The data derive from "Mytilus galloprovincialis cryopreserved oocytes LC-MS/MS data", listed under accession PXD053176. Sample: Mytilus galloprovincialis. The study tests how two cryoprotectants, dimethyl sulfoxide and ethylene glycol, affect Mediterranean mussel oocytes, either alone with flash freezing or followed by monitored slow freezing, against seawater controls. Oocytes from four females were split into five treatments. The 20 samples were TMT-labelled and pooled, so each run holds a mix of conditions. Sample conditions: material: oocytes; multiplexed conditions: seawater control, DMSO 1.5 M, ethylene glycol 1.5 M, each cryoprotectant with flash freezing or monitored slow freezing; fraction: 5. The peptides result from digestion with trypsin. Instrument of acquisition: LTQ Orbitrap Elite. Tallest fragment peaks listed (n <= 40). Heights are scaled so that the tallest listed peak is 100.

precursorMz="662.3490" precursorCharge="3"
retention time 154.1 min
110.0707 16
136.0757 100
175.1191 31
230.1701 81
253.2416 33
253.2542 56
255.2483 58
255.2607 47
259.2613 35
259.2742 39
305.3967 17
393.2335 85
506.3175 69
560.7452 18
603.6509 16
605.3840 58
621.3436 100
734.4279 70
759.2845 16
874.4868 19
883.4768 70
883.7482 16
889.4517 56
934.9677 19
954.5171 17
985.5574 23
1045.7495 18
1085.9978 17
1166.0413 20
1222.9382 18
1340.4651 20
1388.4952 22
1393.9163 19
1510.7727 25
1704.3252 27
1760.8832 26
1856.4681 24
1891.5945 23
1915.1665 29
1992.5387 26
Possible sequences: {"(tmt)-YLVYDVNPGEGFNLR": "90%"}
Theoretical neutral mass: 1984.0257 Da; Mass error: -0.3 ppm; Intensity explained: 37%; Bond coverage: 6 of 14; Measured neutral mass: 1984.025 Da
Identified fragments: 136.08 = immonium Y, 175.12 = y1, 230.17 = tag ion, 393.23 = b1, 506.32 = b2, 605.38 = b3, 883.48 = b5, 889.45 = y8